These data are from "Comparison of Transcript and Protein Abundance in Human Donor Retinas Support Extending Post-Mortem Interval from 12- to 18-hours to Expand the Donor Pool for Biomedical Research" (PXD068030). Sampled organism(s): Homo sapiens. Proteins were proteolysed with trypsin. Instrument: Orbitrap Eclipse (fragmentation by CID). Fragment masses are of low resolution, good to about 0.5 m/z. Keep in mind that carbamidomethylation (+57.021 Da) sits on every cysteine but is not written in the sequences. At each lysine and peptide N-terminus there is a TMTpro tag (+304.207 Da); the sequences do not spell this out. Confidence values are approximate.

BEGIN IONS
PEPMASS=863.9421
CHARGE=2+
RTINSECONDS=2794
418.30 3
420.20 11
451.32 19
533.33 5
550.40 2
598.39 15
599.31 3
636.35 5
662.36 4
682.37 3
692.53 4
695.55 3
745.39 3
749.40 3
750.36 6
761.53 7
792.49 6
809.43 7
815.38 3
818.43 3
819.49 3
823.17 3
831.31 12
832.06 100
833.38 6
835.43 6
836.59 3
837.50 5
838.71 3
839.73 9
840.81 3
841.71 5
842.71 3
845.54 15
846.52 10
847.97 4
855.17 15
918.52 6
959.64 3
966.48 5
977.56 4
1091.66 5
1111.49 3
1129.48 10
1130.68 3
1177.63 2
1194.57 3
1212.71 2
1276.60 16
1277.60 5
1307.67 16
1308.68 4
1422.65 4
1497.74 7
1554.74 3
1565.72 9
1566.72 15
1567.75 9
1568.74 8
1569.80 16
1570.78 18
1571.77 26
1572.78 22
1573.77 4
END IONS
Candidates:
1. DSENDTYFK, probability 99%
Precursor error: -0.6 ppm
Explained intensity: 32%
Bonds covered: 6 of 8
Species: Homo sapiens
Measured neutral mass: 1725.870 Da
Residues whose order the peaks leave open: S2-E3, D5-T6
Assigned peaks:
420.20  b1
451.32  y1
598.39  y2
599.31  y2 13C
636.35  b3
750.36  b4
761.53  y3
845.54  y4-NH3
846.52  y4-NH3 13C
855.17  precursor-H2O++
966.48  b6
977.56  y5
1091.66  y6
1111.49  b7-H2O
1129.48  b7
1276.60  b8
1277.60  b8 13C
1307.67  y8
1308.68  y8 13C